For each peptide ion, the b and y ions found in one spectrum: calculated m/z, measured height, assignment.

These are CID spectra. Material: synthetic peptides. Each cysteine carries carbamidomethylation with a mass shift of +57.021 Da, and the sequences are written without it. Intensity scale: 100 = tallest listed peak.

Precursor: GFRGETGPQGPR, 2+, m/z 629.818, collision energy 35
mass = 205.097 abundance = 4 label = b2 | mass = 272.172 abundance = 6 label = y2
mass = 324.659 abundance = 1 label = b6²⁺ | mass = 329.193 abundance = 12 label = y3
mass = 353.169 abundance = 1 label = b7²⁺ | mass = 361.198 abundance = 23 label = b3
mass = 418.220 abundance = 4 label = b4 | mass = 421.212 abundance = 1 label = y8²⁺
mass = 449.723 abundance = 1 label = y9²⁺ | mass = 457.252 abundance = 4 label = y4
mass = 465.725 abundance = 1 label = b9²⁺ | mass = 494.236 abundance = 4 label = b10²⁺
mass = 527.773 abundance = 9 label = y10²⁺ | mass = 547.262 abundance = 49 label = b5
mass = 554.305 abundance = 22 label = y5 | mass = 601.307 abundance = 4 label = y11²⁺
mass = 611.326 abundance = 54 label = y6 | mass = 648.310 abundance = 9 label = b6
mass = 705.331 abundance = 20 label = b7 | mass = 712.374 abundance = 88 label = y7
mass = 802.384 abundance = 5 label = b8 | mass = 841.416 abundance = 14 label = y8
mass = 898.438 abundance = 100 label = y9 | mass = 930.443 abundance = 41 label = b9
mass = 987.464 abundance = 29 label = b10 | mass = 1054.539 abundance = 1 label = y10
mass = 1084.517 abundance = 9 label = b11

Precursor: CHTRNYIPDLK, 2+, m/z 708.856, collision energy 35
mass = 260.197 abundance = 28 label = y2 | mass = 293.184 abundance = 1 label = y5²⁺
mass = 298.097 abundance = 3 label = b2 | mass = 375.224 abundance = 2 label = y3
mass = 399.145 abundance = 2 label = b3 | mass = 416.680 abundance = 6 label = b6²⁺
mass = 472.277 abundance = 46 label = y4 | mass = 473.222 abundance = 18 label = b7²⁺
mass = 555.246 abundance = 2 label = b4 | mass = 560.311 abundance = 1 label = y9²⁺
mass = 579.261 abundance = 14 label = b9²⁺ | mass = 585.361 abundance = 3 label = y5
mass = 628.841 abundance = 2 label = y10²⁺ | mass = 635.803 abundance = 12 label = b10²⁺
mass = 669.289 abundance = 5 label = b5 | mass = 748.424 abundance = 1 label = y6
mass = 832.352 abundance = 6 label = b6 | mass = 862.467 abundance = 1 label = y7
mass = 945.436 abundance = 100 label = b7 | mass = 1018.568 abundance = 1 label = y8
mass = 1042.489 abundance = 1 label = b8 | mass = 1119.616 abundance = 3 label = y9
mass = 1157.516 abundance = 64 label = b9 | mass = 1270.600 abundance = 8 label = b10

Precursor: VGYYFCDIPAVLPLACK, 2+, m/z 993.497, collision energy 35
mass = 307.143 abundance = 2 label = y2 | mass = 320.160 abundance = 1 label = b3
mass = 378.181 abundance = 4 label = y3 | mass = 436.257 abundance = 1 label = y8²⁺
mass = 483.224 abundance = 2 label = b4 | mass = 491.265 abundance = 1 label = y4
mass = 541.326 abundance = 1 label = y10²⁺ | mass = 588.317 abundance = 42 label = y5
mass = 630.292 abundance = 3 label = b5 | mass = 678.854 abundance = 1 label = y12²⁺
mass = 701.401 abundance = 34 label = y6 | mass = 752.389 abundance = 2 label = y13²⁺
mass = 790.323 abundance = 5 label = b6 | mass = 800.470 abundance = 6 label = y7
mass = 833.920 abundance = 15 label = y14²⁺ | mass = 871.507 abundance = 5 label = y8
mass = 905.350 abundance = 10 label = b7 | mass = 915.452 abundance = 2 label = y15²⁺
mass = 943.963 abundance = 2 label = y16²⁺ | mass = 968.560 abundance = 100 label = y9
mass = 1018.434 abundance = 28 label = b8 | mass = 1081.644 abundance = 11 label = y10
mass = 1115.487 abundance = 3 label = b9 | mass = 1186.524 abundance = 3 label = b10
mass = 1196.671 abundance = 11 label = y11 | mass = 1285.592 abundance = 23 label = b11
mass = 1356.701 abundance = 16 label = y12 | mass = 1398.676 abundance = 24 label = b12
mass = 1495.729 abundance = 1 label = b13 | mass = 1503.770 abundance = 7 label = y13
mass = 1608.813 abundance = 2 label = b14 | mass = 1666.833 abundance = 1 label = y14
mass = 1679.850 abundance = 2 label = b15 | mass = 1829.896 abundance = 1 label = y15
mass = 1839.881 abundance = 1 label = b16

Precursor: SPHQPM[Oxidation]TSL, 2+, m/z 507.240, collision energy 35
mass = 185.092 abundance = 3 label = b2 | mass = 219.134 abundance = 35 label = y2
mass = 274.135 abundance = 2 label = b5²⁺ | mass = 320.182 abundance = 18 label = y3
mass = 322.151 abundance = 14 label = b3 | mass = 347.652 abundance = 5 label = b6²⁺
mass = 398.176 abundance = 14 label = b7²⁺ | mass = 415.197 abundance = 44 label = y7²⁺
mass = 441.692 abundance = 100 label = b8²⁺ | mass = 450.210 abundance = 67 label = b4
mass = 463.724 abundance = 6 label = y8²⁺ | mass = 467.217 abundance = 10 label = y4
mass = 547.262 abundance = 6 label = b5 | mass = 564.270 abundance = 71 label = y5
mass = 692.328 abundance = 11 label = y6 | mass = 694.298 abundance = 48 label = b6
mass = 795.345 abundance = 54 label = b7 | mass = 829.387 abundance = 4 label = y7
mass = 882.377 abundance = 23 label = b8 | mass = 926.440 abundance = 1 label = y8

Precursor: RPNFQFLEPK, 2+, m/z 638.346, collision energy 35
mass = 244.166 abundance = 25 label = y2 | mass = 254.161 abundance = 1 label = b2
mass = 317.184 abundance = 1 label = y5²⁺ | mass = 322.169 abundance = 1 label = b5²⁺
mass = 368.204 abundance = 1 label = b3 | mass = 373.208 abundance = 1 label = y3
mass = 381.213 abundance = 1 label = y6²⁺ | mass = 395.703 abundance = 2 label = b6²⁺
mass = 452.245 abundance = 2 label = b7²⁺ | mass = 486.292 abundance = 1 label = y4
mass = 511.769 abundance = 1 label = y8²⁺ | mass = 515.273 abundance = 2 label = b4
mass = 516.767 abundance = 2 label = b8²⁺ | mass = 560.295 abundance = 1 label = y9²⁺
mass = 565.293 abundance = 1 label = b9²⁺ | mass = 633.361 abundance = 1 label = y5
mass = 643.331 abundance = 2 label = b5 | mass = 761.419 abundance = 1 label = y6
mass = 790.399 abundance = 7 label = b6 | mass = 903.484 abundance = 15 label = b7
mass = 908.488 abundance = 1 label = y7 | mass = 1022.531 abundance = 1 label = y8
mass = 1032.526 abundance = 100 label = b8 | mass = 1119.583 abundance = 3 label = y9
mass = 1129.579 abundance = 1 label = b9